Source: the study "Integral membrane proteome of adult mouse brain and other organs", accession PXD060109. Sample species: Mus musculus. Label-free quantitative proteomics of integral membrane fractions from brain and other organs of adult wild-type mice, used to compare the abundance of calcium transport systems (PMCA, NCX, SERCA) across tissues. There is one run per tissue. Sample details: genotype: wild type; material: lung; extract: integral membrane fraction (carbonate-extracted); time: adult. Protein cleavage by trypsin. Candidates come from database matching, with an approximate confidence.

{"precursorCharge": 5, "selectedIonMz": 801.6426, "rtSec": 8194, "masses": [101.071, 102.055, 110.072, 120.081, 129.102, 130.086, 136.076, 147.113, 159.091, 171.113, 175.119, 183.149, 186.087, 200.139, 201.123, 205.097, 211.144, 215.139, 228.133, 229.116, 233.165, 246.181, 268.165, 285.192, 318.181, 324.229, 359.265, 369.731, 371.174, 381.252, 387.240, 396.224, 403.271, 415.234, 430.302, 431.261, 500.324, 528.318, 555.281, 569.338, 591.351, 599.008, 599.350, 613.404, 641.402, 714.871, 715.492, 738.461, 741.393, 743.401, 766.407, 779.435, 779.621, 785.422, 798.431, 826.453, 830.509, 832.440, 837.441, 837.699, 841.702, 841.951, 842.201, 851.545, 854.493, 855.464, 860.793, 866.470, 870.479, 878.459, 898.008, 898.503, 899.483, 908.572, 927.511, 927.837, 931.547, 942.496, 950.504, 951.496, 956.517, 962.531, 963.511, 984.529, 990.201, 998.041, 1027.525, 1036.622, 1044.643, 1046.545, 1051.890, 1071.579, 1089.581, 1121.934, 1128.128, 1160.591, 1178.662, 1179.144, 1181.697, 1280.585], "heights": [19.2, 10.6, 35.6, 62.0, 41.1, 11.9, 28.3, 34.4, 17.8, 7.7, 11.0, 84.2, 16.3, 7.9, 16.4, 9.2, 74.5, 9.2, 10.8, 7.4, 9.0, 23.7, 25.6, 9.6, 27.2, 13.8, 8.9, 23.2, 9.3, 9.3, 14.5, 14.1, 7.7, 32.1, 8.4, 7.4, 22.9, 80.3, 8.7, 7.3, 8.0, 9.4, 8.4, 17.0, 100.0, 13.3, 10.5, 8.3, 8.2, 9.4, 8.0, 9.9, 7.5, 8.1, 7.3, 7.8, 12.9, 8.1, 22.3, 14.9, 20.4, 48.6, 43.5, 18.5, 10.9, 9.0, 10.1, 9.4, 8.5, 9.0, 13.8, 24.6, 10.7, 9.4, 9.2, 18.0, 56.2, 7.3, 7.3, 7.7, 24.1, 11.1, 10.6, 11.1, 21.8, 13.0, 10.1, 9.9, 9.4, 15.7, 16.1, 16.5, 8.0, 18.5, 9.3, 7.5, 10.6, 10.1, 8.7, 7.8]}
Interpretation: IPIGFIPLGQTSSLSHTLFAESGNKVQHITDATLAIVK
Estimated confidence: very high
Runners-up: n/a
PTMs: none
Molecular formula: C182H295N47O54
Share of listed intensity explained: 69%
Protein's organism: Mus musculus
Precursor neutral mass: 4003.177 Da
Order taken from the database: I1-P2, S15-H16, G23-Q27, D31-L34
Fragment annotation: 101.071: imm(Q); 102.055: imm(E); 110.072: imm(H); 120.081: imm(F); 129.102: y1-H2O; 130.086: y1-NH3; 147.113: y1; 171.113: int(IG); 183.149: a2; 186.087: int(GQ); 200.139: int(VQ-CO); 201.123: int(SL); 205.097: int(GF); 211.144: b2; 215.139: int(TL); 228.133: int(VQ); 246.181: y2; 268.165: int(PIG); 318.181: int(IGF); 324.229: b3; 359.265: y3; 381.252: b4; 396.224: int(PLGQ); 415.234: int(PIGF); 430.302: y4; 500.324: a5; 528.318: b5; 591.351: y11(2+); 599.008: y17(3+); 613.404: a6; 641.402: b6; 738.461: b7; 830.509: y8; 851.545: b8; 854.493: y16(2+); 860.793: y24(3+); 866.470: b17-H2O(2+); 898.008: y17(2+); 898.503: y25(3+); 908.572: b9; 927.511: y26(3+); 927.837: y26(3+) 13C; 931.547: y9; 956.517: y27(3+); 962.531: y18(2+); 990.201: y28(3+); 998.041: y19(2+); 1036.622: b10; 1044.643: y10; 1051.890: y30(3+); 1071.579: y20(2+); 1089.581: y31(3+); 1121.934: y32(3+); 1128.128: y21(2+); 1178.662: y22(2+); 1181.697: y11